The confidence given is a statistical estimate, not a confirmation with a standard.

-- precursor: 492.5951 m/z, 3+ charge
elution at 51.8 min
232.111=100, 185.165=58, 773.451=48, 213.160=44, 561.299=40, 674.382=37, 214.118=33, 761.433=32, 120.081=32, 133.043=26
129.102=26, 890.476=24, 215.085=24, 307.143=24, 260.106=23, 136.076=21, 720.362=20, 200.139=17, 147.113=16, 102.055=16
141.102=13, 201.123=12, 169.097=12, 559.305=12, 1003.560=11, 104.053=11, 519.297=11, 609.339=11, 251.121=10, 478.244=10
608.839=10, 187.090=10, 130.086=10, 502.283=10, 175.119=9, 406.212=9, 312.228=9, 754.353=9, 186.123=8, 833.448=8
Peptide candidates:
* C(cam)VVNLEGGKLVC(cam)K 99%
Theoretical neutral mass: 1474.7636 Da
Error: -0.1 ppm
Share of listed intensity explained: 44%
Measured neutral mass: 1474.763 Da
Order not fixed by the main ion series: C1-V2, G7-K9
Ion assignments: 232.11 (a2), 761.43 (y7), 133.04 (a1), 129.10 (y1-H2O), 890.48 (y8), 307.14 (y2), 260.11 (b2), 147.11 (y1), 102.06 (immonium E), 559.31 (y10^2), 1003.56 (y9), 519.30 (y4), 609.34 (y11^2 M+1), 608.84 (y11^2), 130.09 (y1-NH3), 502.28 (y9^2), 406.21 (y3), 754.35 (b7-H2O)
Looks chimeric with: LVVLGSGGVGK [z=2] - 213.16 (b2), 312.23 (b3), 561.30 (y7), 674.38 (y8), 773.45 (y9)

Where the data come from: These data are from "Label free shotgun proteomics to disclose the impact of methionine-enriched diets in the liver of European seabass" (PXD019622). The sample originates from Dicentrarchus labrax. Experimental condition: material: liver; time: 85 days of feeding. Digest: trypsin. Acquired on Q Exactive.